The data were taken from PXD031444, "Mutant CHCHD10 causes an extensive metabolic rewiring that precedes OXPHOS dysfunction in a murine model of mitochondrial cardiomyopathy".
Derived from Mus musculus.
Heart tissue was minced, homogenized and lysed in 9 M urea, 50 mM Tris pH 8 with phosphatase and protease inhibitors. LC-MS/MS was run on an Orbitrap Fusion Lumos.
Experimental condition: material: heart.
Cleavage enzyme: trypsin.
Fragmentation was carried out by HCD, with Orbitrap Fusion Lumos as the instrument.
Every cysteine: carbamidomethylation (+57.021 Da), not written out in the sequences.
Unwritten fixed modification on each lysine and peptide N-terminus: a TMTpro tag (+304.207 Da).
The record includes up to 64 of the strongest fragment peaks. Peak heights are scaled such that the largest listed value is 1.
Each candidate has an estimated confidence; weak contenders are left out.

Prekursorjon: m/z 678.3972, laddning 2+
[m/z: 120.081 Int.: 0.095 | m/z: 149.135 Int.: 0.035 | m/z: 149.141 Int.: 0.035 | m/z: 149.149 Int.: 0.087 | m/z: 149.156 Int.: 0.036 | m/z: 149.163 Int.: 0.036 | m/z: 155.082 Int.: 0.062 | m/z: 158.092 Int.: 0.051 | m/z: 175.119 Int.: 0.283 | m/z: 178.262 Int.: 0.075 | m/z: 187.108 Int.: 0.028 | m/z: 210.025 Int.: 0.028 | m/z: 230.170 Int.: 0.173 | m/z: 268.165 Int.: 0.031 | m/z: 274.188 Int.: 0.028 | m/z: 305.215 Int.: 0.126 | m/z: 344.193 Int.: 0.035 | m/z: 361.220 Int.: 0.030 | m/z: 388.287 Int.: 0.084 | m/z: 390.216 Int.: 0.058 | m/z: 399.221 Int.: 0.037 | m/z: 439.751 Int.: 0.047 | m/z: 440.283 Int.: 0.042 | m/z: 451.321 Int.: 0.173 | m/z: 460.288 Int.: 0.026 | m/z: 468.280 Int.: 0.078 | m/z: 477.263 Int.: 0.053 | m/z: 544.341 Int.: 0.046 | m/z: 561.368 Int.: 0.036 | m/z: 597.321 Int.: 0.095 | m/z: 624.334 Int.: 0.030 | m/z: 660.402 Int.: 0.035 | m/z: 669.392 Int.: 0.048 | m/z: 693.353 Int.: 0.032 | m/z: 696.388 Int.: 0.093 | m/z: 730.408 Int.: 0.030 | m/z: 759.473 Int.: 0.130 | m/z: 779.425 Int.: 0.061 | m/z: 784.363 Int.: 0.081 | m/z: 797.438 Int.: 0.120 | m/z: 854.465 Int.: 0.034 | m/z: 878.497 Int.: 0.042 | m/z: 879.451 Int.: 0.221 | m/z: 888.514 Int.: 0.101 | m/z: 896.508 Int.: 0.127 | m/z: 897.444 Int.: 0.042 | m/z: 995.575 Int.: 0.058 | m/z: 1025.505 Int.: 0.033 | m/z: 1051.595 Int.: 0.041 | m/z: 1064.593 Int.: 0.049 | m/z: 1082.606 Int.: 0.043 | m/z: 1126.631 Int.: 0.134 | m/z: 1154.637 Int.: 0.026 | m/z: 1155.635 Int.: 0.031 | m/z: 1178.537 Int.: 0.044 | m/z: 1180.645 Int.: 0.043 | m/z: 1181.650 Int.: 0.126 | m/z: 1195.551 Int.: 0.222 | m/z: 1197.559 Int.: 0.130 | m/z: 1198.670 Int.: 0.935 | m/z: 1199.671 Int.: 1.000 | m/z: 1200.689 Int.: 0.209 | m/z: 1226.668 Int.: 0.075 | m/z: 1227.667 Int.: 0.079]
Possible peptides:
1. YEVTVVSVR 0.99
Molecular formula: C55[13C]7H103N13[15N]2O18
Calculated mass: 1354.7781 Da
Share of listed intensity explained: 26%
Bond coverage: 8 of 8
Precursor neutral mass: 1354.780 Da
Fragment matches: 175.12 = y1, 274.19 = y2, 361.22 = y3, 460.29 = y4, 660.40 = y6, 759.47 = y7, 888.51 = y8, 468.28 = b1, 597.32 = b2, 696.39 = b3, 797.44 = b4, 896.51 = b5, 995.58 = b6, 1082.61 = b7, 158.09 = y1-NH3, 344.19 = y3-NH3, 779.43 = b4-H2O, 878.50 = b5-H2O, 1064.59 = b7-H2O, 440.28 = a1, 669.39 = parent-H2O^2, 305.22 = tag ion
Another precursor seems to contribute: GDFCIQVGR (2+), giving 477.26 = b2, 624.33 = b3, 784.36 = b4, 879.45 = y7, 897.44 = b5, 1025.51 = b6